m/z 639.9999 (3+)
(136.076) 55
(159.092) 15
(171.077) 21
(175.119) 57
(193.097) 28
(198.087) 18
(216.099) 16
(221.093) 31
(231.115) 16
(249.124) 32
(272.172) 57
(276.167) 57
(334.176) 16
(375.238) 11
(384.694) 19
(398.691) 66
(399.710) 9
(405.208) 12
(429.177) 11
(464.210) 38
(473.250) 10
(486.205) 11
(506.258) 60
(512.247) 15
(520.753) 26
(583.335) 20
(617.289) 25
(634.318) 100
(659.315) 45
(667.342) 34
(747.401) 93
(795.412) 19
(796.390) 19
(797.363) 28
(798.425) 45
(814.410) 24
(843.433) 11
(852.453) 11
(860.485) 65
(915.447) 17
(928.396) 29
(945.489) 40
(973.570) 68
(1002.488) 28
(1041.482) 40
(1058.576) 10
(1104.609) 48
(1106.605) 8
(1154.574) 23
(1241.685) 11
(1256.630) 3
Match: QSISNFHMLLLQTETR
Conf.: 0.99
PTMs: none
Molecular formula: C83H136N24O26S
Calculated mass: 1916.9778 Da
Precursor error: +0.0 ppm
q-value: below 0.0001
Protein's organism: Mus musculus
Fragment ions: [(634.318, "y5+"), (747.401, "y6+"), (973.570, "y8+"), (398.691, "b7-H2O++"), (860.485, "y7+"), (506.258, "y4+"), (276.167, "y2+"), (175.119, "y1+"), (1104.609, "y9+"), (659.315, "b6-H2O+"), (1041.482, "b9-NH3+"), (464.210, "b8-H2O++"), (928.396, "b8-NH3+"), (797.363, "b7-NH3+"), (520.753, "b9-H2O++"), (617.289, "y5-NH3+"), (1154.574, "b10-NH3+"), (795.412, "y13++"), (198.087, "b2-H2O+"), (216.099, "b2+"), (512.247, "b5-H2O+"), (405.208, "y3+"), (843.433, "y14-NH3++")]

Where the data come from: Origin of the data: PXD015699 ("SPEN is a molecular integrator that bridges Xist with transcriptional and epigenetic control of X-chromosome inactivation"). The biological source of the sample is Mus musculus. Sample conditions: material: nuclear extract; extract: GFP-trap immunoprecipitate. Cleaved with trypsin. Fragment spectra were generated by HCD and measured on Q Exactive HF-X.